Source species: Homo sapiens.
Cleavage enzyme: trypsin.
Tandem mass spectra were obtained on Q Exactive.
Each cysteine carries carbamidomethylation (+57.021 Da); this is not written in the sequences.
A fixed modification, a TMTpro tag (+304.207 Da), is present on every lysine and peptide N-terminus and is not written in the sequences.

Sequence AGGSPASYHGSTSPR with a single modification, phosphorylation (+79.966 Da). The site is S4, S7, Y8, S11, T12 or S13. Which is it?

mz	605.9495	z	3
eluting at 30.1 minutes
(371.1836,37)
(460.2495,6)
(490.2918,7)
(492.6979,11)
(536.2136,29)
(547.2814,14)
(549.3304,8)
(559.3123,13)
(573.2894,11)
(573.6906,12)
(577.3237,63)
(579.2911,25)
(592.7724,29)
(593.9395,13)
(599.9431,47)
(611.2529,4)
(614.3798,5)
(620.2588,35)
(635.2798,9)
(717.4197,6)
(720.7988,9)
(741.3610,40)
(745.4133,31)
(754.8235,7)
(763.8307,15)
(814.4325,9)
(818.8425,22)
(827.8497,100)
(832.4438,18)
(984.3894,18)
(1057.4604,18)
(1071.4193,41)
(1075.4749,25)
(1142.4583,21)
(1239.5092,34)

The ion evidence from y8^2+ at 492.6979, b7 at 832.4438 and y8 at 984.3894 matches a modified Y8 and not a modification on S7. There is a fit between y7^2+ at 371.1836, y7 at 741.3610 and b8 at 1075.4749 and Y8, and none between y7^2+ at 371.1836, y7 at 741.3610 and b8 at 1075.4749 and S11. What is seen for b4 at 577.3237, y11^2+ at 620.2588 and y9 at 1071.4193 fits Y8 and does not fit S4. The answer is Y8, corresponding to AGGSPASY[Phospho]HGSTSPR.

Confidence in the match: 0.99
Peaks accounted for: 371.1836 y7^2+, 460.2495 y4, 490.2918 b3, 492.6979 y8^2+, 536.2136 y9^2+, 547.2814 y5, 549.3304 a4, 559.3123 b4-H2O, 573.2894 precursor-H3PO4^3+, 577.3237 b4, 599.9431 precursor-H2O^3+, 611.2529 y11-H2O^2+, 620.2588 y11^2+, 635.2798 b10^2+, 717.4197 a6, 720.7988 y14^2+, 741.3610 y7, 745.4133 b6, 763.8307 b13-H2O^2+, 814.4325 b7-H2O, 832.4438 b7, 984.3894 y8, 1057.4604 b8-H2O, 1071.4193 y9, 1075.4749 b8, 1142.4583 y10, 1239.5092 y11